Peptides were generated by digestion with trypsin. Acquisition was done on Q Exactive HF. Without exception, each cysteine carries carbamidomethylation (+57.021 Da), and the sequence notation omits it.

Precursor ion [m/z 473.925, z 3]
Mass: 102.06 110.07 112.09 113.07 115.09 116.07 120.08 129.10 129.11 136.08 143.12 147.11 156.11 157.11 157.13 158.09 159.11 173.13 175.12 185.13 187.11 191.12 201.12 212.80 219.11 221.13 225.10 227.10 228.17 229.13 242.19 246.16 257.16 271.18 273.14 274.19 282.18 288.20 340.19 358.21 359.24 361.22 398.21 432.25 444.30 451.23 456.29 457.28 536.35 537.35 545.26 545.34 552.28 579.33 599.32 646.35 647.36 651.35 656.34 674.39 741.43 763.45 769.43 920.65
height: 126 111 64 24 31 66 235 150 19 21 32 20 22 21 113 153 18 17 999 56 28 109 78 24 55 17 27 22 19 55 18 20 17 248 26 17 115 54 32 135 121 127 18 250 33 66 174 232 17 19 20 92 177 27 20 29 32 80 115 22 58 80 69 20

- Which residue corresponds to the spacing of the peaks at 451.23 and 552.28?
  A gap of 101.05 fits threonine (T), residue mass 101.05.

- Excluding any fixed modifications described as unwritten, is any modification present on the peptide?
  The answer is no.

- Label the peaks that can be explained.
  175.12: y1 +R
451.23: y3 +FE
552.28: y4 +T
651.35: y5 +V
599.32: b5
656.34: b6 +G
769.43: b7 +L
157.11: y1-H2O
158.09: y1-NH3
191.12: b3-H2O^2+
129.11: a1
741.43: a7
102.06: imm. E
112.09: imm. R-NH3
120.08: imm. F

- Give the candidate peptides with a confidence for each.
  RLEAEGLVTFER
Chance of being right: 99%
Runners-up: none close

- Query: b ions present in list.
  b5, b6 and b7.

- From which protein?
  GntR family transcriptional regulator (F6W70_14580, A0AAD3X1N3, Microbacterium maritypicum), residues 53 to 64 (other genes whose proteins hold it: 2).

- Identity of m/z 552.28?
  Peak m/z 552.28 -> y4: the last 4 residues (TFER), charge 1+.